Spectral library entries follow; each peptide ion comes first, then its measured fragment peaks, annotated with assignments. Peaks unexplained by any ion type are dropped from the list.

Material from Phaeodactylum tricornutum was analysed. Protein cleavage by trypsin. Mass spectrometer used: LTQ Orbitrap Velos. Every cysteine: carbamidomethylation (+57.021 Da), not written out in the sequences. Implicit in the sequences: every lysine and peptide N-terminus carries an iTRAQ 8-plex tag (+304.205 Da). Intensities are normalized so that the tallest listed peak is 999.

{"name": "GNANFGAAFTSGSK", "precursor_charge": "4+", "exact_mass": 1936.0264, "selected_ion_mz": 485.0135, "MZ": [269.6760, 276.1340, 289.1850, 362.2290, 451.3120, 476.2710, 538.3450, 547.3110, 577.3540, 595.3650, 661.3520, 664.3930, 682.3990, 765.4390, 783.4390, 848.4190, 865.4410, 936.4720, 1007.5120], "intensity": [334, 157, 204, 369, 952, 999, 476, 620, 169, 553, 761, 230, 625, 147, 357, 147, 205, 176, 274], "ion": ["y2^2+", "int. FGA", "y3-H2O^2+", "b1", "y1", "b2", "y2", "b3", "y3-H2O", "y3", "b4", "y4-H2O", "y4", "y5-H2O", "y5", "b6-NH3", "b6", "b7", "b8"]}
Probability correct: 0.99

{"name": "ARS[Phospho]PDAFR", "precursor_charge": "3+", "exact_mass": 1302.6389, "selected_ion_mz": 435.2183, "MZ": [112.0870, 158.0920, 175.1180, 266.6760, 301.1870, 350.1760, 376.2440, 393.2230, 402.5580, 407.2290, 456.2150, 508.2480, 605.3010, 674.3150], "intensity": [113, 112, 298, 291, 708, 218, 187, 500, 999, 131, 173, 109, 537, 66], "ion": ["immonium R-NH3", "y1-NH3", "y1", "b2^2+", "b3-H3PO4^2+", "b3^2+", "b1", "y3", "parent-H3PO4^3+", "b5-H3PO4^2+", "b5^2+", "y4", "y5", "y6-H3PO4"]}
Probability correct: 0.99

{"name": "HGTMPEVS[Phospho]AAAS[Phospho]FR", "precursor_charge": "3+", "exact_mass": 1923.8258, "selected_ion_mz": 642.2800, "MZ": [300.6740, 322.1860, 366.1900, 435.6950, 462.2490, 479.2390, 528.7760, 548.7360, 598.8050, 600.3330, 609.6200, 731.3810, 771.3140], "intensity": [82, 47, 74, 38, 41, 148, 75, 94, 139, 45, 999, 115, 73], "ion": ["b3^2+", "y2", "b4^2+", "y8-H3PO4^2+", "y4-H3PO4", "b6^2+", "b7^2+", "y10-H3PO4^2+", "b9-H3PO4^2+", "b3", "parent-H3PO4^3+", "b4", "y7-H3PO4"]}
Probability correct: 0.99

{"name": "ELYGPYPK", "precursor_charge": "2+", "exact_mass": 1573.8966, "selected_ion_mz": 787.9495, "MZ": [136.0750, 305.2080, 406.2540, 433.2540, 434.2510, 451.3150, 519.3410, 547.3340, 548.3680, 682.4030, 710.3970, 767.4170], "intensity": [189, 164, 128, 62, 999, 83, 141, 309, 436, 81, 185, 191], "ion": ["immonium Y", "cleaved tag", "a1", "y5^2+", "b1", "y1", "a2", "b2", "y2", "a3", "b3", "b4"]}
Probability correct: 0.98

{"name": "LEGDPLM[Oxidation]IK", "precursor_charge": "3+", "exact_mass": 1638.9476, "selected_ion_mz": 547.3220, "MZ": [102.0550, 183.1480, 211.1440, 284.0860, 302.0970, 305.2100, 358.1780, 390.2970, 418.2920, 429.2890, 451.3130, 461.2900, 525.9880, 564.3960, 604.3560, 647.4350, 701.3720, 711.4330, 719.3810, 816.4370, 929.5180], "intensity": [31, 114, 54, 23, 46, 106, 61, 22, 316, 62, 492, 41, 35, 375, 67, 137, 86, 140, 999, 115, 186], "ion": ["immonium E", "int. PL-CO", "int. PL", "int. EGD-H2O", "int. EGD", "cleaved tag", "int. PLM[Oxidation]", "a1", "b1", "y5-CH4SO^2+", "y1", "y5^2+", "parent-CH4SO^3+", "y2", "b3", "y3-CH4SO", "b4-H2O", "y3", "b4", "b5", "b6"]}
Probability correct: 0.99

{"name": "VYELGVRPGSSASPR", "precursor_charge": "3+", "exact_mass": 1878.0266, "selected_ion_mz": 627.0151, "MZ": [112.0860, 136.0760, 175.1190, 255.1430, 379.6940, 404.2760, 535.7810, 561.3380, 567.3350, 592.3300, 621.0010, 656.8550, 696.3840, 725.4100, 738.3810, 758.3770, 804.4370, 809.4620], "intensity": [94, 205, 332, 448, 129, 583, 111, 140, 105, 736, 170, 142, 393, 91, 999, 821, 197, 126], "ion": ["immonium R-NH3", "immonium Y", "y1", "y2-NH3", "y8^2+", "b1", "y11^2+", "b7^2+", "b2", "y12^2+", "parent-H2O^3+", "y13^2+", "b3", "b11^2+", "y14^2+", "y8", "b13^2+", "b4"]}
Probability correct: 0.99